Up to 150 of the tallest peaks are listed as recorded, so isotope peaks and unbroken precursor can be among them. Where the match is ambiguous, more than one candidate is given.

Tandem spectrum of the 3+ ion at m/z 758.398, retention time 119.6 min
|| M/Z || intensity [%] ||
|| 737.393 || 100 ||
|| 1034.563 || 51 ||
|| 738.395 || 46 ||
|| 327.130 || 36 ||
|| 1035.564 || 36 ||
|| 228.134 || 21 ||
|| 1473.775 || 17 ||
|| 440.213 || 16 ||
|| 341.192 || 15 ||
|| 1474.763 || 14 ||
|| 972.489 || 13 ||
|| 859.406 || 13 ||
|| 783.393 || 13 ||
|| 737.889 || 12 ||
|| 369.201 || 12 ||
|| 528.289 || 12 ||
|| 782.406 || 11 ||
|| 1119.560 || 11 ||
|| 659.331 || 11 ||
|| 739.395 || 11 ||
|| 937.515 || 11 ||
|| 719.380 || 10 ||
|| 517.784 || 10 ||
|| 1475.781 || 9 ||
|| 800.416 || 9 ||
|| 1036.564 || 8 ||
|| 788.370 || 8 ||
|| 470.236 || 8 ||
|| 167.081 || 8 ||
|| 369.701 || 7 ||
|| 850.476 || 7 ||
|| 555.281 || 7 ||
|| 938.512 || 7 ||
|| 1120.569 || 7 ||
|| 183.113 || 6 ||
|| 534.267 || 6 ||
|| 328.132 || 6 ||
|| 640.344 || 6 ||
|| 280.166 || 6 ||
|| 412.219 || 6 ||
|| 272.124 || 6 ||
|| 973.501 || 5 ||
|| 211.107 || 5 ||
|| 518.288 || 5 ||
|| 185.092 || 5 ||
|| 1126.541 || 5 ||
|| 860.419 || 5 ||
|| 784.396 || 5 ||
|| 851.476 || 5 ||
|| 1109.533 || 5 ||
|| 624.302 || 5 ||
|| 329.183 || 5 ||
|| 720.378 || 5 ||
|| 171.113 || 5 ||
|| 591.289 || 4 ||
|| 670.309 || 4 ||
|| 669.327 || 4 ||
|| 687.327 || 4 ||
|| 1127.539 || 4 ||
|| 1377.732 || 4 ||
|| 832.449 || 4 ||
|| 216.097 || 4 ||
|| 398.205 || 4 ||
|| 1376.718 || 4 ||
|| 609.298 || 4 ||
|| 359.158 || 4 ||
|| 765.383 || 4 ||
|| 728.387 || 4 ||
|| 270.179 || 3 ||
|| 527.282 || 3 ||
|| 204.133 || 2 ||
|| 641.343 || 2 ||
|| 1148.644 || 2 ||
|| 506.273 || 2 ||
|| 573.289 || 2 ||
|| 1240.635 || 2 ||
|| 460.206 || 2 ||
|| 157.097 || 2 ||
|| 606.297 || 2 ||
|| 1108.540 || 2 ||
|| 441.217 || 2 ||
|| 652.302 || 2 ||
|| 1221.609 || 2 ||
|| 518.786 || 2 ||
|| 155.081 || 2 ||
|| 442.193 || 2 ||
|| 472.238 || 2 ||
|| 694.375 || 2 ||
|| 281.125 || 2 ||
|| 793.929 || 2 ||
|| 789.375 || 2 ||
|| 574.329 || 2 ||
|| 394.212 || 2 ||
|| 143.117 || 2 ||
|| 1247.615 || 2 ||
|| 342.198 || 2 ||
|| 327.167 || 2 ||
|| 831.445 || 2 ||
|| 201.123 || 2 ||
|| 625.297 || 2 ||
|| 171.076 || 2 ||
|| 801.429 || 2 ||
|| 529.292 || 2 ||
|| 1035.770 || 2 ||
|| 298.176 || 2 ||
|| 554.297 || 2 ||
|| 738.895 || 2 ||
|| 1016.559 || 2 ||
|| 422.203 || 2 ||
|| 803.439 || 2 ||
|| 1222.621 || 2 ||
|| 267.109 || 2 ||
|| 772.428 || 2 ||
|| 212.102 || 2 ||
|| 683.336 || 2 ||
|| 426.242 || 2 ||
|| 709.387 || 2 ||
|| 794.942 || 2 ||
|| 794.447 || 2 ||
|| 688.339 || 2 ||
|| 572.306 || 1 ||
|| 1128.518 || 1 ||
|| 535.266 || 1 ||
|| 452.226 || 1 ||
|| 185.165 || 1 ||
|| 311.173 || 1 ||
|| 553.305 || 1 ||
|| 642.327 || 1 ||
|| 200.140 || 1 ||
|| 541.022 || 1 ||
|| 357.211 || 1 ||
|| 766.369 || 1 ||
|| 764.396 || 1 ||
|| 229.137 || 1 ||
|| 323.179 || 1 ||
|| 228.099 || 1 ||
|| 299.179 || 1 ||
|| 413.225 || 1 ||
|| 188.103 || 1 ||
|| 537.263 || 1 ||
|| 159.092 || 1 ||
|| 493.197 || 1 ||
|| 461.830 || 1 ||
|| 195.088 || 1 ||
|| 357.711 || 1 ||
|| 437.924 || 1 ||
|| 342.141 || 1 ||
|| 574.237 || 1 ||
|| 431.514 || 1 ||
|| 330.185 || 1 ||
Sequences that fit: {"LNTSGVDLPGGDLPSLPGIEHGK": "confident, 99%"}
Molecular formula: C99H161N27O34
Calculated monoisotopic mass: 2272.1699 Da
Fragment ions:
204.133 y2
341.192 y3
470.236 y4
640.344 y6
737.393 y7
369.201 y7²⁺
850.476 y8
937.515 y9
1034.563 y10
517.784 y10²⁺
574.329 y11²⁺
1376.718 y14
1473.775 y15
793.929 y16²⁺
228.134 b2
329.183 b3
572.306 b6
687.327 b7
800.416 b8
1126.541 b12
452.226 y4-H2O
719.380 y7-H2O
1016.559 y10-H2O
728.387 y15-H2O²⁺
211.107 b2-NH3
311.173 b3-H2O
398.205 b4-H2O
554.297 b6-H2O
555.281 b6-NH3
669.327 b7-H2O
670.309 b7-NH3
782.406 b8-H2O
783.393 b8-NH3
1108.540 b12-H2O
1221.609 b13-H2O
200.140 a2
143.117 internal-GI-CO
155.081 internal-PG
157.097 internal-GV
167.081 internal-PS-H2O
171.113 internal-GI
183.113 internal-SL-H2O
185.092 internal-PS
188.103 internal-NT-CO
195.088 internal-HG
201.123 internal-SL
212.102 internal-PGG
216.097 internal-NT
267.109 internal-EH
272.124 internal-GVD
280.166 internal-LPS-H2O
298.176 internal-LPS
327.130 internal-PGGD
359.158 internal-SGVD
440.213 internal-PGGDL
534.267 internal-PGIEH
591.289 internal-PGIEHG
229.137 b2+i
328.132 internal-PGGD+i
330.185 b3+i
342.198 y3+i
369.701 y7²⁺+i
441.217 internal-PGGDL+i
518.288 y10²⁺+i
518.786 y10²⁺+2i
535.266 internal-PGIEH+i
641.343 y6+i
720.378 y7-H2O+i
738.395 y7+i
739.395 y7+2i
784.396 b8-NH3+i
851.476 y8+i
938.512 y9+i
1035.564 y10+i
1036.564 y10+2i
1127.539 b12+i
1222.621 b13-H2O+i
1377.732 y14+i

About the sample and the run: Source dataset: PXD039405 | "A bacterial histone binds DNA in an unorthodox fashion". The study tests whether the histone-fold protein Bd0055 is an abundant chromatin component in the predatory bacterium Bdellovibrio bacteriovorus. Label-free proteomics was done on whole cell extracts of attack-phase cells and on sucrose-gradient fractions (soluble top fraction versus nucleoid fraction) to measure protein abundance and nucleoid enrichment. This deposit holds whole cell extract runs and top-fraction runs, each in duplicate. Sample details: organism: Bdellovibrio bacteriovorus; material: cells; extract: whole cell extract; method: Q Exactive, HCD, 120 min gradient. Peptides were generated by digestion with trypsin. Ion dissociation was performed by HCD.